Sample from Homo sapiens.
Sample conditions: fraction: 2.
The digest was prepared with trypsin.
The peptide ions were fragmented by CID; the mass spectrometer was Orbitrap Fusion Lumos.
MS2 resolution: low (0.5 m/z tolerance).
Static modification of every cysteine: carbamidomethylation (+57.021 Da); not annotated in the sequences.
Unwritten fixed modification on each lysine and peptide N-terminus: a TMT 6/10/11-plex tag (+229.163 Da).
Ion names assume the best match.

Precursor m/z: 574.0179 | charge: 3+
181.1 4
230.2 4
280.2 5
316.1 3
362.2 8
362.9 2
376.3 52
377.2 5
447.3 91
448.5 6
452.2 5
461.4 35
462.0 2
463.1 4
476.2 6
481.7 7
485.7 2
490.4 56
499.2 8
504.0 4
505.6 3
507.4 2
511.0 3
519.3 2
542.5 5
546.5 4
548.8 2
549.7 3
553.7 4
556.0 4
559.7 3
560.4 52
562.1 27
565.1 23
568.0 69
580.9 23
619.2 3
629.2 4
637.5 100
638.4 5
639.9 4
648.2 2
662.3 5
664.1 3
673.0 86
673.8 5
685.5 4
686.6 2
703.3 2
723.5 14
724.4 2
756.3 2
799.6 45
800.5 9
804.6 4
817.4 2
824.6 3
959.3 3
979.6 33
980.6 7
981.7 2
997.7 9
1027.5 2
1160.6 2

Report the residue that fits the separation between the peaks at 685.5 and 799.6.
Difference 114.1, in line with asparagine (N) (residue mass 114.0).

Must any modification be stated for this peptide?
No, none.

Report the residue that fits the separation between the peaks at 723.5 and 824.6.
Between the peaks lies a gap of 101.1, matching threonine (T), for which the residue mass is 101.0.

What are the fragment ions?
376.3 y1+
447.3 y2+
560.4 y3+
723.5 y4+
362.2 y4++
824.6 y5+
461.4 y6++
685.5 b4+
799.6 b5+
997.7 b7+
499.2 b7++
1160.6 b8+
580.9 b8++
637.5 b9++
673.0 b10++
979.6 b7-H2O+
490.4 b7-H2O++
568.0 p-H2O+++
377.2 y1+ isotope
686.6 b4+ isotope
724.4 y4+ isotope
800.5 b5+ isotope

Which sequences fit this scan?
LLQTNPTYLAK
Certainty: 99%

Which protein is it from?
Ras GTPase-activating-like protein IQGAP1 (IQGAP1, P46940), residues 978 to 988.